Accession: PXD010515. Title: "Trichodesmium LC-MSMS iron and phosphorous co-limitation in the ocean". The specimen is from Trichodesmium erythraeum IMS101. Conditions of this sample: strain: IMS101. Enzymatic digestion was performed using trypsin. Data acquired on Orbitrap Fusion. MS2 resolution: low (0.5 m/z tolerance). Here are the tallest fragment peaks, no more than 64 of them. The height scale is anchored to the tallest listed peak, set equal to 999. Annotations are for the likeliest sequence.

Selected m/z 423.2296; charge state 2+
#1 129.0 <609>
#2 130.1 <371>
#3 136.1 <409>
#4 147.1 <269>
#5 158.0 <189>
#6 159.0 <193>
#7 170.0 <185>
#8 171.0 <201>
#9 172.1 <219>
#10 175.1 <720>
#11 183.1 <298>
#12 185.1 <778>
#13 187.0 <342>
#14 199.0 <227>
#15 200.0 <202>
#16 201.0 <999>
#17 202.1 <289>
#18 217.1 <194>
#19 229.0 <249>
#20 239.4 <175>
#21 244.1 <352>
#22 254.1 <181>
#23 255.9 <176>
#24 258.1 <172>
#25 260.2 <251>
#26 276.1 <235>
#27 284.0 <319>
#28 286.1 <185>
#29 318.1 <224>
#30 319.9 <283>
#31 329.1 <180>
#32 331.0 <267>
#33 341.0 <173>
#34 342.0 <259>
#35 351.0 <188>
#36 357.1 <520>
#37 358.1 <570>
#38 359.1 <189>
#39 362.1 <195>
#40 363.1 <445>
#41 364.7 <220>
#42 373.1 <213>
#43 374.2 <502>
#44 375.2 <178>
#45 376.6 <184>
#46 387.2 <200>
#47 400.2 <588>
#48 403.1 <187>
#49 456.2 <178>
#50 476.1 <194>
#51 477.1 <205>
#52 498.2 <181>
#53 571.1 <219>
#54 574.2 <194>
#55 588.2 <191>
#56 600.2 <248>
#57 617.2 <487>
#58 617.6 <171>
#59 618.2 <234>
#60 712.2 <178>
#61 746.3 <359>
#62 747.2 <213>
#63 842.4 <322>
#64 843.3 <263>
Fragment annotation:
201.0 → a2+
129.0 → y1-H2O+
374.2 → y3+
617.2 → y5+
746.3 → y6+
147.1 → y1+
260.2 → y2+
229.0 → b2+
600.2 → y5-NH3+
747.2 → y6+ isotope
159.0 → imm W
286.1 → b3+
375.2 → y3+ isotope
258.1 → a3+
Call: VEGWNLK (prob. 98%)
Elemental formula: C39H60N10O11
Precursor error: +0.4 ppm
Intensity explained: 26%
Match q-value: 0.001
Taxon: Trichodesmium erythraeum
Residues the ladder does not order: none